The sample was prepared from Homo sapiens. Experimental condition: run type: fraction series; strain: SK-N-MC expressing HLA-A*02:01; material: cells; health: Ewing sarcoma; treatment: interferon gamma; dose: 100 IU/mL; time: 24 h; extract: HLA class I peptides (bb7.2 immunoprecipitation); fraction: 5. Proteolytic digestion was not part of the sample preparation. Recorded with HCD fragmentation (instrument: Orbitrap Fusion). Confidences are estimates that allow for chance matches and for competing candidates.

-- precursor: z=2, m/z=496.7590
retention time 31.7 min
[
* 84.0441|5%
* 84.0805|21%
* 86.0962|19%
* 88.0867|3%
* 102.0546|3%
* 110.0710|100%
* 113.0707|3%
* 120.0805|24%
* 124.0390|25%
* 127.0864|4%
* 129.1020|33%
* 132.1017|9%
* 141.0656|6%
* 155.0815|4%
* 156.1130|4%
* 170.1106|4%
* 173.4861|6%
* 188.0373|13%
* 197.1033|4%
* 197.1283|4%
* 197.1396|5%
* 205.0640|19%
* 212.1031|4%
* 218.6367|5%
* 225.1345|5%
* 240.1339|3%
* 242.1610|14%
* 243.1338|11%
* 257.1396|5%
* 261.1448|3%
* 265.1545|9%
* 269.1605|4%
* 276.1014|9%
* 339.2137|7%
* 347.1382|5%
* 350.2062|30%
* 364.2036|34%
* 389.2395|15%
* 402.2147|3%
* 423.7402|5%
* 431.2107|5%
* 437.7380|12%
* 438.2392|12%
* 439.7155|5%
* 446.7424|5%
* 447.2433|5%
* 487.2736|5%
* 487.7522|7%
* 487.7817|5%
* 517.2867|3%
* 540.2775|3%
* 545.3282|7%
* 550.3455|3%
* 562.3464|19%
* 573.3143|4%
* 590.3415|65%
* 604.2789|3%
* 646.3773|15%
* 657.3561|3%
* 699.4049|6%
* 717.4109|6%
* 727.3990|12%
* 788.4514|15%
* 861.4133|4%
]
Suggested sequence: GM[Oxidation]AATGVKEL (confidence 99%)
Calculated mass: 991.5008 Da; Precursor mass error: +2.6 ppm; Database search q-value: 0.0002; Organism: Homo sapiens; Observed mass: 991.503 Da; Residues the ladder does not order: G1-M2, G6-V7
Annotation: y7-H2O²⁺ 350.2062, Imm-K-NH3 84.0805, b2 205.0640, Imm-L/I 86.0962, y6 646.3773, y3 389.2395, y8 788.4514, y2-H2O 243.1338, b3 276.1014, y1 132.1017, y5 545.3282, precursor-H2O²⁺ 487.7522, y7 717.4109, y7-H2O 699.4049, b2-CH4SO 141.0656, Imm-E-H2O 84.0441, b9²⁺ 431.2107, b4 347.1382, b9 861.4133, b3-CH4SO 212.1031, b7-CH4SO 540.2775, b7 604.2789, y2 261.1448, Imm-E 102.0546